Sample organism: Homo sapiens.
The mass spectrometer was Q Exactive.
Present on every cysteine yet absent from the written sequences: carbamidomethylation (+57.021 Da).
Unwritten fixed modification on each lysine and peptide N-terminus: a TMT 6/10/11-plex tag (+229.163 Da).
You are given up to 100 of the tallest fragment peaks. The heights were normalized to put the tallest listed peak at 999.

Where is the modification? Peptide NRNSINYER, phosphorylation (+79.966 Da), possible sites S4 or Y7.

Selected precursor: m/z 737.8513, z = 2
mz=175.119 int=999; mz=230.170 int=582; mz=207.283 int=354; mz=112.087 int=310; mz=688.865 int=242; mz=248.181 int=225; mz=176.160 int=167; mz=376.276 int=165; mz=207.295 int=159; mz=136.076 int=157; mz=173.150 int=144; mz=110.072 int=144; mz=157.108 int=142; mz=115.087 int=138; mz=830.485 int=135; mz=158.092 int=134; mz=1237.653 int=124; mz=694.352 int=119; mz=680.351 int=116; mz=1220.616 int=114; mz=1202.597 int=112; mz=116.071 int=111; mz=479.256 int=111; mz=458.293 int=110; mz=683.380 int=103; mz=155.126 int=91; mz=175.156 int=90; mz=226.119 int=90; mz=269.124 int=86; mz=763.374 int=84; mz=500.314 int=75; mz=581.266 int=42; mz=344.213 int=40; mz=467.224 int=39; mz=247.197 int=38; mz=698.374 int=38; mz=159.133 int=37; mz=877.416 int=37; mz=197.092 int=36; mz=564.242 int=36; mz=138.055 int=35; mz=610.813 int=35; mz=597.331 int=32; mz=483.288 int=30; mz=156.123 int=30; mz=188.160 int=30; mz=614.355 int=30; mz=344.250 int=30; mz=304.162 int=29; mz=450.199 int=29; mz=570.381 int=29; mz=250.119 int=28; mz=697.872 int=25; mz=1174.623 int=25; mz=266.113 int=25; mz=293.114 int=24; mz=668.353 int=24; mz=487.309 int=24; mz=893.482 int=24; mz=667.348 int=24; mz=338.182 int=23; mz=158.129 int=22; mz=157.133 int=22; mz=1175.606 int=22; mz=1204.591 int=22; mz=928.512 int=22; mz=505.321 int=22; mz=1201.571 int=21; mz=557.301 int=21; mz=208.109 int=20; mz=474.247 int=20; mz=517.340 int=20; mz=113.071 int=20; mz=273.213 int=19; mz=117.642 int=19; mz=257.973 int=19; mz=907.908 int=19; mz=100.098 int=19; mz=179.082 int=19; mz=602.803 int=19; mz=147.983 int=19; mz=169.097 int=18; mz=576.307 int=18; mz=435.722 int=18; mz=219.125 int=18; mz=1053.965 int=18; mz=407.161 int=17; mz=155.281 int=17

S4 carries the modification: NRNS[Phospho]INYER. When tested against y3 at 467.224, y4 at 581.266 and y5 at 694.352, the placement at S4 holds and the placement at Y7 does not.

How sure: 0.99
What each peak is: 175.119 (y1), 230.170 (cleaved tag), 112.087 (imm R-NH3), 688.865 (precursor-H3PO4(2+)), 136.076 (imm Y), 157.108 (y1-H2O), 158.092 (y1-NH3), 694.352 (y5), 683.380 (b4-H3PO4), 500.314 (b2), 581.266 (y4), 344.213 (b1), 467.224 (y3), 877.416 (b5-NH3), 564.242 (y4-NH3), 597.331 (b3-NH3), 483.288 (b2-NH3), 614.355 (b3), 304.162 (y2), 450.199 (y3-NH3), 407.161 (NYE internal)